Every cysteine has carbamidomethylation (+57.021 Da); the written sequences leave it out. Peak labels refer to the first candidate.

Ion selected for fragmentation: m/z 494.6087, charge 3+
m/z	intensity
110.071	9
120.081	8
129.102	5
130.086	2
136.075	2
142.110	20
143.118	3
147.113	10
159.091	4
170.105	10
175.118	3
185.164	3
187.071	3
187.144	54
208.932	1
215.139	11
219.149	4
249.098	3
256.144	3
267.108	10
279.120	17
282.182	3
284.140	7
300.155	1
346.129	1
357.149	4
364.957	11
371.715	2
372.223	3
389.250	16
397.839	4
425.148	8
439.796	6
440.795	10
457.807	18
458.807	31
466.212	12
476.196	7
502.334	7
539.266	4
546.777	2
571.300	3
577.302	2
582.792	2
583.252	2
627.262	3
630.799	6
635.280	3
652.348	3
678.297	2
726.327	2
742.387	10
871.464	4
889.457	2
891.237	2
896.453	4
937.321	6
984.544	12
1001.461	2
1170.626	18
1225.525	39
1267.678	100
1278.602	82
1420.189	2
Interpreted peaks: 147.113 = y1+; 372.223 = y3+; 371.715 = y6++; 871.464 = y7+; 984.544 = y8+; 1170.626 = y9+; 1267.678 = y10+; 215.139 = b2+; 129.102 = y1-H2O+; 130.086 = y1-NH3+; 577.302 = y9-NH3++; 187.144 = a2+; 159.091 = imm. W
Plausible peptides:
1. TIPWLEDRVPQK (confidence 99%)
Chemical formula: C68H108N18O19 | Theoretical neutral mass: 1480.8038 Da | Precursor error: +0.3 ppm | Matched intensity: 35% | Bond coverage: 7 of 11 | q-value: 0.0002 | From protein: Alpha-actinin-4 (ACTN4, O43707) | Location: 312-323 | Species: Homo sapiens

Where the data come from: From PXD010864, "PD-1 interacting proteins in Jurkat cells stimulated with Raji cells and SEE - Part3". Sample source (organism): Homo sapiens. Affinity purification-mass spectrometry of Twin-Strep-tagged PD-1 expressed in Jurkat T cells to define the PD-1 interactome after contact with Raji B cells, with or without PD-L1 and the superantigen SEE. Cells were lysed before or 2 and 5 min after contact, with untagged PD-1 Jurkat cells as specificity controls, in three biological replicates. The runs here are peak lists from data-dependent runs used for spectral library building. Sample conditions: strain: Jurkat T cells with Raji B cells; material: cell lysate; extract: Strep-Tactin affinity purification of PD-1 complexes. Protease for the digest: trypsin. Measured on Orbitrap Fusion Lumos. These are deconvoluted peaks, so an ion of higher charge, the precursor included, can appear at its 1+ m/z.